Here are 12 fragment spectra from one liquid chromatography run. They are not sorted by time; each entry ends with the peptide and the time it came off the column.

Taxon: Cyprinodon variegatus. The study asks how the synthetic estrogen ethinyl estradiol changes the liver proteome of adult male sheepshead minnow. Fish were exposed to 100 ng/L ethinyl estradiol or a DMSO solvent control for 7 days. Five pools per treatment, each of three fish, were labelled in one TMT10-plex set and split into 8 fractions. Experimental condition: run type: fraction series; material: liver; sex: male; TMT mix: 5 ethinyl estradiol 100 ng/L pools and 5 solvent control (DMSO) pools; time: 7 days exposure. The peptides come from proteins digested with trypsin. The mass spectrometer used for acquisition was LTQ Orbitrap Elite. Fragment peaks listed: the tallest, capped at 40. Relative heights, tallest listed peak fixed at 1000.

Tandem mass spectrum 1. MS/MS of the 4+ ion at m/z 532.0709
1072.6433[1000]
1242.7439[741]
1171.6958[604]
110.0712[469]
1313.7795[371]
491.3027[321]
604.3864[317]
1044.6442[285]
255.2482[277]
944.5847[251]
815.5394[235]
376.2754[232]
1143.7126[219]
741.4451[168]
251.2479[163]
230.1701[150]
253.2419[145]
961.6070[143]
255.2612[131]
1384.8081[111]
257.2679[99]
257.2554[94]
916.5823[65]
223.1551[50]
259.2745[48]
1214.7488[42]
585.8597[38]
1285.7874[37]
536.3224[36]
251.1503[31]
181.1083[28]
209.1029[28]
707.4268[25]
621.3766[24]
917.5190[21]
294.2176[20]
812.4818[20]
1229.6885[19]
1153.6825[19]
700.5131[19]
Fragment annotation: 376.28: y1; 491.30: y2; 604.39: y3; 741.45: y4; 812.48: y5; 294.22: b1 2+; 700.51: b2; 815.54: b3; 944.58: b4; 1072.64: b5; 1242.74: b7; 1313.78: b8; 1384.81: b9; 916.58: a4; 1044.64: a5; 1214.75: a7; 1285.79: a8; 181.11: AH-CO internal; 209.10: AH internal; 223.16: HL-CO internal; 251.15: HL internal; 110.07: immonium H; 230.17: cleaved tag
Candidate peptides:
- [+229.1629]-K[+229.1629]LDEQVAAAHLDK[+229.1629], probability 0.99
tR = 85.1 min

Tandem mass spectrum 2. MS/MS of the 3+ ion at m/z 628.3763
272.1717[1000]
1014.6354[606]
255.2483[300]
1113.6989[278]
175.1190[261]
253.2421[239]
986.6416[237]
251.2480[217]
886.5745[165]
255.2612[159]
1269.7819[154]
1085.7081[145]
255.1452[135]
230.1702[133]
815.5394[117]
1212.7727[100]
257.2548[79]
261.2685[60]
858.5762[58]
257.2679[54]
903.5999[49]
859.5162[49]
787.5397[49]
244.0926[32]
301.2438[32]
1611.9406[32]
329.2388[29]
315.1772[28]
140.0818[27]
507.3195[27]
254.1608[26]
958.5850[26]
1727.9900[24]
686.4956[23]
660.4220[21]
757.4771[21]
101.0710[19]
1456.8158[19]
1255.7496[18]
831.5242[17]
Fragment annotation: 175.12: y1; 272.17: y2; 329.24: b1; 686.50: b2; 815.54: b3; 886.57: b4; 1014.64: b5; 1113.70: b6; 1212.77: b7; 1269.78: b8; 1611.94: b11; 254.16: y2-H2O; 255.15: y2-NH3; 301.24: a1; 787.54: a3; 858.58: a4; 986.64: a5; 1085.71: a6; 244.09: QD internal; 101.07: immonium Q; 230.17: cleaved tag
Candidate peptides:
- [+229.1629]-VK[+229.1629]EAQVVGVQDPR, probability 0.99
tR = 76.6 min

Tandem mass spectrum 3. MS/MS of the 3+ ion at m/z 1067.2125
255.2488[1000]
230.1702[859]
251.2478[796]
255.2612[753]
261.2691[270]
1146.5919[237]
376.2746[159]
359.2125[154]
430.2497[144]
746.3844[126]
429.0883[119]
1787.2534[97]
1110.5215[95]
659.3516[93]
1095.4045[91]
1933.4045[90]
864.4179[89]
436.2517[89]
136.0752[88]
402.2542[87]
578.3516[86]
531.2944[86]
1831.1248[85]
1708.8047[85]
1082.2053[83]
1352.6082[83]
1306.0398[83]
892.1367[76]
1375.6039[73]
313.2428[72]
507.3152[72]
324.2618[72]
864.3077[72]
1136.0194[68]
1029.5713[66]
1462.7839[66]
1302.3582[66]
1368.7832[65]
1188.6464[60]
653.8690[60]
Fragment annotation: 376.27: y1; 507.32: y2; 578.35: y3; 1146.59: y8; 359.21: b1; 430.25: b2; 531.29: b3; 659.35: b4; 746.38: b5; 1110.52: b8; 402.25: a2; 136.08: immonium Y; 230.17: cleaved tag
Candidate peptides:
- [+229.1629]-EATQSYNSYEFFK[+229.1629]PDNLEAMK[+229.1629], probability 0.99
tR = 140.7 min

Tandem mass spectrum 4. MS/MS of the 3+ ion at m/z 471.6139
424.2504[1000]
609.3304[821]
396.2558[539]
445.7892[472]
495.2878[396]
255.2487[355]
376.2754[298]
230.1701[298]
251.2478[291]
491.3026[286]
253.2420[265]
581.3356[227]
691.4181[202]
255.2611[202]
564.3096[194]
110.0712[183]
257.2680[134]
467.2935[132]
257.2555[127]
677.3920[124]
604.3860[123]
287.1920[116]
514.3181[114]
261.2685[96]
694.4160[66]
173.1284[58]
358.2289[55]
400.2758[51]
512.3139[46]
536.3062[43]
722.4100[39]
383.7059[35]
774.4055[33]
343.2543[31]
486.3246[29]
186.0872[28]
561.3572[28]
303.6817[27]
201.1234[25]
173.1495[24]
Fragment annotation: 376.28: y1; 491.30: y2; 604.39: y3; 691.42: y4; 287.19: b1; 424.25: b2; 495.29: b3; 609.33: b4; 722.41: b5; 396.26: a2; 467.29: a3; 581.34: a4; 694.42: a5; 173.13: IS-CO internal; 186.09: AN internal; 201.12: IS internal; 110.07: immonium H; 230.17: cleaved tag
Candidate peptides:
- [+229.1629]-GHANISIDK[+229.1629], probability 0.99
tR = 63.3 min

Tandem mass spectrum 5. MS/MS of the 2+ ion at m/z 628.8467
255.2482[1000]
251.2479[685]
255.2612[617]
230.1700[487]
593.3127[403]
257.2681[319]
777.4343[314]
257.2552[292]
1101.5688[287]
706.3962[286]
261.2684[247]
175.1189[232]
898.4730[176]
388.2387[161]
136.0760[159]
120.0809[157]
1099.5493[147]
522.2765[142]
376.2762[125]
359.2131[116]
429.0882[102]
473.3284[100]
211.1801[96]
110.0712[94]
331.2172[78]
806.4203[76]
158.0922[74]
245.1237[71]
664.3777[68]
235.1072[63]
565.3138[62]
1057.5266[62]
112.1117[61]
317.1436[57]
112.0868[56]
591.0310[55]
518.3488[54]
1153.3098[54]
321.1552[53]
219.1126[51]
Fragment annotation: 175.12: y1; 664.38: y6; 898.47: y8; 359.21: b1; 522.28: b2; 593.31: b3; 706.40: b4; 777.43: b5; 158.09: y1-NH3; 245.12: y2-NH3; 331.22: a1; 565.31: a3; 112.09: immonium R-NH3; 120.08: immonium F; 136.08: immonium Y; 230.17: cleaved tag
Candidate peptides:
- [+229.1629]-EYALAFASR, probability 0.99
tR = 108.2 min

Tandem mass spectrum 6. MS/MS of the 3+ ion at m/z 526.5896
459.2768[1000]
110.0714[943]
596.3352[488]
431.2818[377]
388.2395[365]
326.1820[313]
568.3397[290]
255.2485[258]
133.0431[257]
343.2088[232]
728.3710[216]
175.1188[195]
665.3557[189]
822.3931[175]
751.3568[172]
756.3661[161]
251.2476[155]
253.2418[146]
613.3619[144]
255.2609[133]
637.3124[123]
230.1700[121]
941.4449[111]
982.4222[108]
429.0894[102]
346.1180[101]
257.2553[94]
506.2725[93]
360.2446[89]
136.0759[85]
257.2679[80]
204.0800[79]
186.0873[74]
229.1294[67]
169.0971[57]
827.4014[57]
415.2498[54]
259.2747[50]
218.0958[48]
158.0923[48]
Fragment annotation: 175.12: y1; 343.21: y3; 506.27: y4; 637.31: y5; 751.36: y6; 822.39: y7; 982.42: y8; 388.24: b2; 459.28: b3; 596.34: b4; 756.37: b5; 827.40: b6; 941.44: b7; 158.09: y1-NH3; 229.13: y2-NH3; 326.18: y3-NH3; 360.24: a2; 431.28: a3; 568.34: a4; 728.37: a5; 169.10: PA internal; 186.09: AN internal; 346.12: C[+57.0215]AN internal; 110.07: immonium H; 133.04: immonium C(cam); 136.08: immonium Y; 230.17: cleaved tag
Candidate peptides:
- [+229.1629]-GTAHC[+57.0215]ANMYPAR, probability 0.99
tR = 43.1 min

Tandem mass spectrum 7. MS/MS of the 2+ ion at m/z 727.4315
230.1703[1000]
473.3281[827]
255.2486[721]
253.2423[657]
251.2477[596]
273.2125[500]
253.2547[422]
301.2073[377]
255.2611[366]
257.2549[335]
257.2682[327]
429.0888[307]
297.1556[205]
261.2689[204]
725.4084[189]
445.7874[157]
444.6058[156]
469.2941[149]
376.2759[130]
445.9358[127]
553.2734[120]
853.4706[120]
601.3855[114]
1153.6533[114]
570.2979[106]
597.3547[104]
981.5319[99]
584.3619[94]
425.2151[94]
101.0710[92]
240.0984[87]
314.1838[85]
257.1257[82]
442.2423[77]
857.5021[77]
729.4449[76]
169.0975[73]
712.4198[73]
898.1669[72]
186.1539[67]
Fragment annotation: 376.28: y1; 473.33: y2; 601.39: y3; 729.44: y4; 857.50: y5; 1153.65: y8; 301.21: b1; 469.29: b3; 597.35: b4; 725.41: b5; 853.47: b6; 981.53: b7; 584.36: y3-NH3; 712.42: y4-NH3; 273.21: a1; 297.16: PAQ internal; 425.22: PAQQ internal; 553.27: PAQQQ internal; 101.07: immonium Q; 230.17: cleaved tag
Candidate peptides:
- [+229.1629]-APAQQQQPK[+229.1629], probability 0.99
tR = 45.9 min

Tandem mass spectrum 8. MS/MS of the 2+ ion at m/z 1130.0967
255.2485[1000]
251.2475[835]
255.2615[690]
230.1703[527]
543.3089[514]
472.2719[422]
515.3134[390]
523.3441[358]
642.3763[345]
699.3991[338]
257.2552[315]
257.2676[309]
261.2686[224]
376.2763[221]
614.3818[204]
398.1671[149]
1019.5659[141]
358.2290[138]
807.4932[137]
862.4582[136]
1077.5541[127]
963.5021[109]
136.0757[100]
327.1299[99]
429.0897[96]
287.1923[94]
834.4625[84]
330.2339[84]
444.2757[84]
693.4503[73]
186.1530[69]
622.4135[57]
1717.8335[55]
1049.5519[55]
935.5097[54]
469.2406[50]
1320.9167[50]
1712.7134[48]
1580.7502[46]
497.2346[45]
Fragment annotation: 376.28: y1; 523.34: y2; 622.41: y3; 693.45: y4; 807.49: y5; 1019.57: y7; 287.19: b1; 358.23: b2; 472.27: b3; 543.31: b4; 642.38: b5; 699.40: b6; 862.46: b7; 963.50: b8; 1077.55: b9; 330.23: a2; 444.28: a3; 515.31: a4; 614.38: a5; 834.46: a7; 935.51: a8; 1049.55: a9; 327.13: PDN internal; 398.17: PDNA internal; 497.23: PDNAV internal; 136.08: immonium Y; 230.17: cleaved tag
Candidate peptides:
- [+229.1629]-GANAVGYTNYPDNAVFK[+229.1629], probability 0.99
tR = 117.7 min

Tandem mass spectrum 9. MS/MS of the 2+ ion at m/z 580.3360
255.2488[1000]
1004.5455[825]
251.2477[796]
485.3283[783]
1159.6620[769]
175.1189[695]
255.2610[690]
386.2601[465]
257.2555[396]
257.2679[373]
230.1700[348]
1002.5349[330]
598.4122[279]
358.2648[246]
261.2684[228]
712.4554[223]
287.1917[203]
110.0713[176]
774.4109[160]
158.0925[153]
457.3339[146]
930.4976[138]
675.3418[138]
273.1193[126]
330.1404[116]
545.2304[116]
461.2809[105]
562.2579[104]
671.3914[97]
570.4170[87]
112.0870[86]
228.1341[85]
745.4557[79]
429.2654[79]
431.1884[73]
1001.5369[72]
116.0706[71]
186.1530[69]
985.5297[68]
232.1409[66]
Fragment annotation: 175.12: y1; 562.26: y5; 675.34: y6; 774.41: y7; 287.19: b1; 386.26: b2; 485.33: b3; 598.41: b4; 712.46: b5; 158.09: y1-NH3; 273.12: y2-NH3; 330.14: y3-NH3; 431.19: y4-NH3; 545.23: y5-NH3; 358.26: a2; 457.33: a3; 570.42: a4; 1159.66: parent; 112.09: immonium R-NH3; 230.17: cleaved tag
Candidate peptides:
- [+229.1629]-GVVINTGDR, probability 0.99
tR = 68.3 min

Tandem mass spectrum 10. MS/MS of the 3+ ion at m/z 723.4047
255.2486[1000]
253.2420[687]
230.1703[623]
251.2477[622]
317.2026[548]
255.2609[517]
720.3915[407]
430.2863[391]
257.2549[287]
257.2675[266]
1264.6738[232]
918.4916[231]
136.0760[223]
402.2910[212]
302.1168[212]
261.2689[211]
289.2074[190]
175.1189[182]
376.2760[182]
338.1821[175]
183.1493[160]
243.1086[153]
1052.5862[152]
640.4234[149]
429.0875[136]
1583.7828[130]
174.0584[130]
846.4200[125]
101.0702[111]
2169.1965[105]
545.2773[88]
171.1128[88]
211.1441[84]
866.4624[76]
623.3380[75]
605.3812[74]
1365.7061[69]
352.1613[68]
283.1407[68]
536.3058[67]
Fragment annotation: 175.12: y1; 338.18: y2; 1052.59: y6; 1264.67: y8; 317.20: b1; 430.29: b2; 640.42: b4; 289.21: a1; 402.29: a2; 136.08: immonium Y; 230.17: cleaved tag
Candidate peptides:
- [+229.1629]-SLPIYTPDK[+229.1629]VEEYR, probability 0.99
tR = 115.0 min

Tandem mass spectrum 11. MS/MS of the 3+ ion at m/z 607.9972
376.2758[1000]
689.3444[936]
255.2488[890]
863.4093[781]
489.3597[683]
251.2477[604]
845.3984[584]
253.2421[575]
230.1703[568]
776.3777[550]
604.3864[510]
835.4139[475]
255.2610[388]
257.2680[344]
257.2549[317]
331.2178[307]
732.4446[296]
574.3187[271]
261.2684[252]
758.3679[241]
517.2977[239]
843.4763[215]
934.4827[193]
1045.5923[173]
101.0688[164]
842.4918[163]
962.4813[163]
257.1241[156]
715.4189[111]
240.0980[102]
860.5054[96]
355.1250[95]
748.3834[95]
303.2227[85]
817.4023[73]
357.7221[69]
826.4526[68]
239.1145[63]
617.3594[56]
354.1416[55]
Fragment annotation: 376.28: y1; 489.36: y2; 604.39: y3; 732.44: y4; 860.51: y5; 331.22: b1; 517.30: b2; 574.32: b3; 689.34: b4; 776.38: b5; 863.41: b6; 962.48: b7; 715.42: y4-NH3; 357.72: y4-H2O 2+; 842.49: y5-H2O; 843.48: y5-NH3; 758.37: b5-H2O; 845.40: b6-H2O; 303.22: a1; 748.38: a5; 835.41: a6; 934.48: a7; 257.12: QQ internal; 230.17: cleaved tag
Candidate peptides:
- [+229.1629]-TWGDSSVQQDIK[+229.1629], probability 0.99
tR = 103.6 min

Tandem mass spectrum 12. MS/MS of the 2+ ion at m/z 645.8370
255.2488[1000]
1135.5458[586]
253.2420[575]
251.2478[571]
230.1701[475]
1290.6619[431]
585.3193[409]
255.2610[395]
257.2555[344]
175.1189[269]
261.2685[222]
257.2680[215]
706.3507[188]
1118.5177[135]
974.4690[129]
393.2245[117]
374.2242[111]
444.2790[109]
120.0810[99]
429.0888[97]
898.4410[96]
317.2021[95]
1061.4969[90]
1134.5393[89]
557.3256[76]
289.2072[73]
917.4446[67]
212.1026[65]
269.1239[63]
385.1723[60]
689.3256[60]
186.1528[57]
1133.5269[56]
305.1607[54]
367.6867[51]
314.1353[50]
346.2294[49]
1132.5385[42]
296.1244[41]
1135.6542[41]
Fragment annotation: 175.12: y1; 393.22: y3; 706.35: y6; 917.44: y8; 974.47: y9; 317.20: b1; 374.22: b2; 585.32: b4; 898.44: b7; 305.16: y2-NH3; 689.33: y6-NH3; 289.21: a1; 346.23: a2; 557.33: a4; 1290.66: parent; 269.12: GPN internal; 296.12: PSE-H2O internal; 314.14: PSE internal; 385.17: PSEA internal; 120.08: immonium F; 230.17: cleaved tag
Candidate peptides:
- [+229.1629]-SGPNPSEAFR, probability 0.99
tR = 71.1 min